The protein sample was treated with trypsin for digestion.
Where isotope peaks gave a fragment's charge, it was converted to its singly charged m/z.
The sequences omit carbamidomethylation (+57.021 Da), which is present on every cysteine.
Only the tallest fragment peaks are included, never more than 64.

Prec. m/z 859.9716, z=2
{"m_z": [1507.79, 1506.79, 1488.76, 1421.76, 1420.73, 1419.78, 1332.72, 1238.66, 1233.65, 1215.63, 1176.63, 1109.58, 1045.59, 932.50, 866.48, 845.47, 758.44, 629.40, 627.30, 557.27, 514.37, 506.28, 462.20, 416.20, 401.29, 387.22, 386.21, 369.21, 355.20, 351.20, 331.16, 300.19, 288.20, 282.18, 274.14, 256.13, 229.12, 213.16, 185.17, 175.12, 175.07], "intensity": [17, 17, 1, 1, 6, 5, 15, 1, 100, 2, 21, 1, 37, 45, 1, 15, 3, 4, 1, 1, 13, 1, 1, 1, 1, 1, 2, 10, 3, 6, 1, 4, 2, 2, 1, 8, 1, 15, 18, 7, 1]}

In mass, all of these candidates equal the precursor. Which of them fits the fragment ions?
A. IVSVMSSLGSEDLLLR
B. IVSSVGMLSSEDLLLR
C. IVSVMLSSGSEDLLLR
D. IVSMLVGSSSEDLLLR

Answer: B, IVSSVGMLSSEDLLLR. A count of matched b and y ions gives 11 for A, 16 for B, 11 for C and 12 for D.

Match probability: 0.99
Ions assigned:
175.12	y1+ +R
288.20	y2+ +L
401.29	y3+ +L
514.37	y4+ +L
629.40	y5+ +D
758.44	y6+ +E
845.47	y7+ +S
932.50	y8+ +S
1045.59	y9+ +L
1176.63	y10+ +M
1233.65	y11+ +G
1332.72	y12+ +V
1506.79	y14+ +SS
213.16	b2+ +IV
300.19	b3+ +S
387.22	b4+ +S
1215.63	y11-H2O+
1488.76	y14-H2O+
282.18	b3-H2O+
369.21	b4-H2O+
185.17	a2+
175.07	int(SS)
229.12	int(DL)
256.13	int(VSS-H2O)
274.14	int(VSS)
331.16	int(SSVG)
1507.79	y14+ isotope